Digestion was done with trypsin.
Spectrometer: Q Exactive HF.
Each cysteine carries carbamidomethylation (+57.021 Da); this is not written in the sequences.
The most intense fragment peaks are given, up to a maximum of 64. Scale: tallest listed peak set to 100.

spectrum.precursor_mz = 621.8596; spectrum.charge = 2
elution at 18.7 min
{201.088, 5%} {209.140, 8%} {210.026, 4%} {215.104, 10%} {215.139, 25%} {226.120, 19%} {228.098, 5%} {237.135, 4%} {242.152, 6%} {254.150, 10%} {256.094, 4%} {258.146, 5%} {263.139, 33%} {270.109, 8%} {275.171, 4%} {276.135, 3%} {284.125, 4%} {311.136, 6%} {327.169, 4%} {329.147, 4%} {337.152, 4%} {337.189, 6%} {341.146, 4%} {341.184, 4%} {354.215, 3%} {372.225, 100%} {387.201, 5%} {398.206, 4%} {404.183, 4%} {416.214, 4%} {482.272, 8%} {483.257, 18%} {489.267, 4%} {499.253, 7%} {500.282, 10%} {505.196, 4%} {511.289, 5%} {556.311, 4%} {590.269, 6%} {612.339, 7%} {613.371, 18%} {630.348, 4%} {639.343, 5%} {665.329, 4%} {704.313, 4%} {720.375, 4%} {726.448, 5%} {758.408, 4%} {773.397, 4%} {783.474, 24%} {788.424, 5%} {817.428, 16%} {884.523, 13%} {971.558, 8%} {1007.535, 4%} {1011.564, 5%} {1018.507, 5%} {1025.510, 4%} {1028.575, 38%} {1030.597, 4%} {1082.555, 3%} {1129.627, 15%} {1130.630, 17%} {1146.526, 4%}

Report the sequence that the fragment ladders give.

Precursor m/z 621.8596 at 2+ works out to 1241.705 Da neutral mass.

y series read C-terminus first; origin at water plus a proton (19.018):
y2 275.171: +256.153 = tentatively K + Q, order unknown
y3 372.225: +97.054 = P
y4 500.282: +128.057 = Q
y5 613.371: +113.089 = L/I
y6 726.448: +113.077 = L/I
y7 783.474: +57.026 = G
y8 884.523: +101.049 = T
y9 971.558: +87.035 = S
y10 1028.575: +57.017 = G
y11 1129.627: +101.052 = T
How far from the last y ion to MH+? 113.08 = L/I

b ladder, starting at 1.007 for a proton, read from the N-terminus:
b2 215.139: +214.132 = tentatively L/I + T, order unknown
b(n) 630.348: +415.209 = a gap that this step does not resolve

Partial sequence: LTGSTGLLQP[256.153 Da]. Leu and Ile weigh the same, so both are written L.

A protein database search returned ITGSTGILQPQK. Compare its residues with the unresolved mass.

QK accounts for the 256.153 gap (calc. 256.154).
Peptide mass: 1241.698 Da (calculated).

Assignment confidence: 99%
Peak labels: b2 at 215.139 | int QP at 226.120 | int LQ at 242.152 | b3-18 at 254.150 | y2-17 at 258.146 | y2 at 275.171 | b4-18 at 341.184 | y3-18 at 354.215 | y3 at 372.225 | y4-18 at 482.272 | y4-17 at 483.257 | b6-18 at 499.253 | y4 at 500.282 | y11-18^2 at 556.311 | b7-18 at 612.339 | y5 at 613.371 | b7 at 630.348 | y6 at 726.448 | y7 at 783.474 | y8 at 884.523 | y9 at 971.558 | y10 at 1028.575 | y11 at 1129.627 | y11 13C at 1130.630